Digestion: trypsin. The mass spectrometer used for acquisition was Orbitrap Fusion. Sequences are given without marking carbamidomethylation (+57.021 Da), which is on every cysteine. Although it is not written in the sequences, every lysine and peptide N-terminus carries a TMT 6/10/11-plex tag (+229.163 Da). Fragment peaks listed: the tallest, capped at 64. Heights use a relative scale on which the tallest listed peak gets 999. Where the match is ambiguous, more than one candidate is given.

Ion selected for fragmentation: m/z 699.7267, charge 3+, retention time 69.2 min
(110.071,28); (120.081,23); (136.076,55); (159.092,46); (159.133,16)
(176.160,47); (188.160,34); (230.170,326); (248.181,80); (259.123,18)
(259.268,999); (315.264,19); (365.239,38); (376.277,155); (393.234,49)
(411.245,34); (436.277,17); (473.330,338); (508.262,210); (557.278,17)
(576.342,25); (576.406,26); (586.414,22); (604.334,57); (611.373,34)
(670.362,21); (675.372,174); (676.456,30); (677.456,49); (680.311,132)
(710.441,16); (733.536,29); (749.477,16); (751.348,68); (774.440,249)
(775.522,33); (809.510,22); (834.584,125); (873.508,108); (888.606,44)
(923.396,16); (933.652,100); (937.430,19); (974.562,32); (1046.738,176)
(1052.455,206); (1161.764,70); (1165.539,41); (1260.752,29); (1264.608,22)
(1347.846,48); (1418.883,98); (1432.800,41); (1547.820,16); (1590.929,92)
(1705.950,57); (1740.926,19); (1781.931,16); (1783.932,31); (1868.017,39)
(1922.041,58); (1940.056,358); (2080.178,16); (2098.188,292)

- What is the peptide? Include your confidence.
  1. M[Oxidation]NIAVVTDSTAYIPK | 0.99

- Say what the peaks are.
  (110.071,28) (?); (120.081,23) (?); (136.076,55) (immonium Y); (159.092,46) (?); (159.133,16) (?)
(176.160,47) (?); (188.160,34) (?); (230.170,326) (cleaved tag); (248.181,80) (?); (259.123,18) (?)
(259.268,999) (?); (315.264,19) (?); (365.239,38) (?); (376.277,155) (y(1)); (393.234,49) (?)
(411.245,34) (?); (436.277,17) (?); (473.330,338) (y(2)); (508.262,210) (?); (557.278,17) (?)
(576.342,25) (a(3)); (576.406,26) (?); (586.414,22) (y(3)); (604.334,57) (b(3)); (611.373,34) (b(4)-64)
(670.362,21) (?); (675.372,174) (b(4)); (676.456,30) (?); (677.456,49) (?); (680.311,132) (?)
(710.441,16) (b(5)-64); (733.536,29) (?); (749.477,16) (y(4)); (751.348,68) (?); (774.440,249) (b(5))
(775.522,33) (?); (809.510,22) (b(6)-64); (834.584,125) (?); (873.508,108) (b(6)); (888.606,44) (?)
(923.396,16) (?); (933.652,100) (?); (937.430,19) (?); (974.562,32) (b(7)); (1046.738,176) (?)
(1052.455,206) (?); (1161.764,70) (?); (1165.539,41) (?); (1260.752,29) (?); (1264.608,22) (?)
(1347.846,48) (?); (1418.883,98) (?); (1432.800,41) (?); (1547.820,16) (?); (1590.929,92) (?)
(1705.950,57) (?); (1740.926,19) (?); (1781.931,16) (?); (1783.932,31) (?); (1868.017,39) (?)
(1922.041,58) (?); (1940.056,358) (?); (2080.178,16) (?); (2098.188,292) (?)
Probable co-eluting peptide: YDGDAWDIVTKK (3+), giving b(2) 508.262, b(4) 680.311, y(2) 733.536, b(5) 751.348, y(3) 834.584, y(4) 933.652, b(6) 937.430, y(5) 1046.738, b(7) 1052.455, y(6) 1161.764, b(8) 1165.539, b(9) 1264.608, y(7) 1347.846, y(8) 1418.883, y(10) 1590.929, y(11) 1705.950